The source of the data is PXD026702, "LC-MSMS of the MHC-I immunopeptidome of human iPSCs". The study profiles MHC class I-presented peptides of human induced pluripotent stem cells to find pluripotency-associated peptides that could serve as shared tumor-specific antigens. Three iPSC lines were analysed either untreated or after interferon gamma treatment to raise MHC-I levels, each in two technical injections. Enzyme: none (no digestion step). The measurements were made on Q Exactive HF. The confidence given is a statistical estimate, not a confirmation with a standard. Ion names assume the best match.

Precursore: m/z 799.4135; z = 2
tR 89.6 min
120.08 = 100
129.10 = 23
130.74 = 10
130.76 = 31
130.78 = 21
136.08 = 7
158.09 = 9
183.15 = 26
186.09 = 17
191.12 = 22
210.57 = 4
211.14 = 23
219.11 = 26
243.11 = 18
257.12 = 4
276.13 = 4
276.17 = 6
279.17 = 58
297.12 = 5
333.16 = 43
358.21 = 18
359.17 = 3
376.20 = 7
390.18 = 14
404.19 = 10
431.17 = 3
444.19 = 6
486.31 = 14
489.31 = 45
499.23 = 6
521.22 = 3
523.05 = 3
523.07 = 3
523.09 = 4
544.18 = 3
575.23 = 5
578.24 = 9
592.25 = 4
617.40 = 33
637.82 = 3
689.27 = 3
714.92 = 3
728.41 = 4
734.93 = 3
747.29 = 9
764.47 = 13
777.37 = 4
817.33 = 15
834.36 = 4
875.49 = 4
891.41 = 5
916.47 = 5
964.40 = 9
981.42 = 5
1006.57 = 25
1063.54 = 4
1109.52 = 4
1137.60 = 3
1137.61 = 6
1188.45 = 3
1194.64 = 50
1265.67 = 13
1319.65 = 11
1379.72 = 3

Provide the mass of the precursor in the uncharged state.
Computed: 1596.812 Da. Method: (m/z − 1.00728) × 2.

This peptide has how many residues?
Number of residues: 14.

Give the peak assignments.
279.17: y2, 489.31: y4, 617.40: y5, 764.47: y6, 1006.57: y8, 1137.61: y9, 1194.64: y10, 1265.67: y11, 1379.72: y12, 219.11: b2, 333.16: b3, 404.19: b4, 592.25: b6, 834.36: b8, 981.42: b9, 1109.52: b10, 1319.65: b12, 444.19: b5-NH3, 575.23: b6-NH3, 689.27: b7-NH3, 817.33: b8-NH3, 964.40: b9-NH3, 191.12: a2, 376.20: a4, 158.09: AN-CO internal, 183.15: PI-CO internal, 186.09: AN internal, 211.14: PI internal, 243.11: NQ internal, 257.12: ANA internal, 276.13: QF internal, 276.17: FK internal, 358.21: PIF internal, 390.18: NQF internal, 431.17: GMNQ internal, 486.31: FKPI internal, 521.22: MNQF internal, 120.08: imm. F

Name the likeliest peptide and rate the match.
FANAGMNQFKPIFL
Reliability: very high, 99%

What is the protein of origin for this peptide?
Alanine--tRNA ligase, cytoplasmic (AARS1, P49588), residues 41 to 54.